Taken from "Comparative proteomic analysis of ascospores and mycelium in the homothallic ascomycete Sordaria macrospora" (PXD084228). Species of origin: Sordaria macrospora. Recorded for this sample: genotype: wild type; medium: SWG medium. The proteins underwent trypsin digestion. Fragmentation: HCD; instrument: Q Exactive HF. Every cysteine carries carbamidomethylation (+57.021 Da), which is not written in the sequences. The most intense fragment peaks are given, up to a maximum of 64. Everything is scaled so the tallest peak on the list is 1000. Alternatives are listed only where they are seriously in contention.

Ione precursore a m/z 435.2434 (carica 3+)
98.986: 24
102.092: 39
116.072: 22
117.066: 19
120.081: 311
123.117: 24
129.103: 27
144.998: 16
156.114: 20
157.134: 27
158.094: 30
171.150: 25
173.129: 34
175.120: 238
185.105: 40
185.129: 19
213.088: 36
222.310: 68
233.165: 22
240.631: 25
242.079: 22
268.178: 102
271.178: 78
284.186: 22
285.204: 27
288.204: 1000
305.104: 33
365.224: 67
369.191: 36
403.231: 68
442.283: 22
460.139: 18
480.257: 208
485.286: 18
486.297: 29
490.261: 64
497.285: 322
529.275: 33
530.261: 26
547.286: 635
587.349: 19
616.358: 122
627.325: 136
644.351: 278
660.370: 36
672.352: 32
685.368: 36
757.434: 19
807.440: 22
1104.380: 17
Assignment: KRPDFIGSDIR
Match confidence: 0.99
Chemical formula: C57H94N18O17
Matched intensity: 84%
Backbone bonds with an ion: 8 of 10
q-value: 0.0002
Protein: mitochondrial processing peptidase (SMACR_05811, A0A8S8ZMY7)
Order not fixed by the main ion series: K1-R2, P3-D4
Peaks accounted for:
F immonium: 120.081
y1-NH3: 158.094
y1: 175.120
internal PD: 213.088
b4-NH3++: 240.631
b2-NH3: 268.178
y2-NH3: 271.178
b2: 285.204
y2: 288.204
internal RPD: 369.191
y3: 403.231
b4-NH3: 480.257
y4: 490.261
b4: 497.285
y5-H2O: 529.275
y5-NH3: 530.261
y5: 547.286
a5: 616.358
b5-NH3: 627.325
b5: 644.351
y6: 660.370
b6: 757.434
y7: 807.440